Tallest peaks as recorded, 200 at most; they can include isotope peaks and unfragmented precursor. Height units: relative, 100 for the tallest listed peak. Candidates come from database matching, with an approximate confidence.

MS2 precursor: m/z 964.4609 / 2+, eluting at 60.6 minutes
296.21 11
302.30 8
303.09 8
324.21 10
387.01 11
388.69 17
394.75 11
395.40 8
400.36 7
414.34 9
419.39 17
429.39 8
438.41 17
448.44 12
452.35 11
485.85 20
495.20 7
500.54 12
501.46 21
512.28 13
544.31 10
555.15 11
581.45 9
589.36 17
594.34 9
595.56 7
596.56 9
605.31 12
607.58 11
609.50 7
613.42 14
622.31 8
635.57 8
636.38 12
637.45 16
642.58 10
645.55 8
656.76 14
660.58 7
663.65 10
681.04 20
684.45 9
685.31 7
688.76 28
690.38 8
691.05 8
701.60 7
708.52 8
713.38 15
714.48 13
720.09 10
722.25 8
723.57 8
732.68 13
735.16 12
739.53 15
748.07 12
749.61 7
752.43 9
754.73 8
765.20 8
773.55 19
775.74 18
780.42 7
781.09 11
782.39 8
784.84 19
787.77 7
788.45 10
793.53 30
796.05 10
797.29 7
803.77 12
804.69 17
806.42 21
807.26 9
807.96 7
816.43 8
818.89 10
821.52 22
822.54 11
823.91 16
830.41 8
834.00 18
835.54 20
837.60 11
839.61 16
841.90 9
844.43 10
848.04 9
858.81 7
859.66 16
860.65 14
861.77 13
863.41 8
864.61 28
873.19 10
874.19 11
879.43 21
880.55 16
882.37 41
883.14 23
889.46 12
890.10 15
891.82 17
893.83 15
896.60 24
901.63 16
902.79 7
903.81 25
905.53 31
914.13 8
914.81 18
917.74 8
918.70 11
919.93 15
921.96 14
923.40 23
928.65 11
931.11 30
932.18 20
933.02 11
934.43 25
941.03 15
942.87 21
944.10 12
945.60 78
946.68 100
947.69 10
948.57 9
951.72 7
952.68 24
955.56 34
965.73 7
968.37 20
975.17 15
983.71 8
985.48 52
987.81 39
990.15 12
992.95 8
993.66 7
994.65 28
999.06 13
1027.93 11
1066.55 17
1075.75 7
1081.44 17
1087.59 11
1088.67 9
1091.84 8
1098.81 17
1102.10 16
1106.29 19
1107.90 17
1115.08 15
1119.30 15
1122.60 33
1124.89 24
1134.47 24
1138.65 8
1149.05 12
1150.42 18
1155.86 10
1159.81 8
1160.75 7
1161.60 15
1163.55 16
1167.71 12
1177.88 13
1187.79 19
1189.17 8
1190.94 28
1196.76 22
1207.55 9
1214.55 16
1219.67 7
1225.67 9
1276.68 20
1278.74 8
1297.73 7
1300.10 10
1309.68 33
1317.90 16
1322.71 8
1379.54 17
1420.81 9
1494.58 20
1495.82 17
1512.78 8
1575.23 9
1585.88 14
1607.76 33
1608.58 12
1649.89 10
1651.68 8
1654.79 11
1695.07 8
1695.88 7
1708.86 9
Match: AVTLHDQGTAQWADLSSQ, probability 0.99
Modifications: none
Molecular formula: C82H126N24O30
Theoretical neutral mass: 1926.9072 Da
Precursor error: +0.0 ppm
Intensity explained: 9%
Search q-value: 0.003
Protein's organism: Homo sapiens
Neutral mass: 1926.907 Da
Residues the ladder does not order: A1-Q7, G8-T9, W12-A13, D14-L15, S16-Q18
Fragment matches: 806.42 is y7, 934.43 is y8, 1163.55 is y11, 923.40 is b9, 1122.60 is b11, 690.38 is b13++, 1607.76 is b15, 303.09 is y3-H2O, 905.53 is b9-H2O, 955.56 is parent-H2O++, 807.26 is y7 isotope, 1608.58 is b15 isotope

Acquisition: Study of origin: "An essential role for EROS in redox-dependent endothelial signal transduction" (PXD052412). This one is from Homo sapiens. Recorded for this sample: strain: HUVEC; material: cells. Peptides were produced with trypsin as the protease. Setup: LTQ Orbitrap Elite, CID. Expect fragment mass errors of up to 0.5 m/z.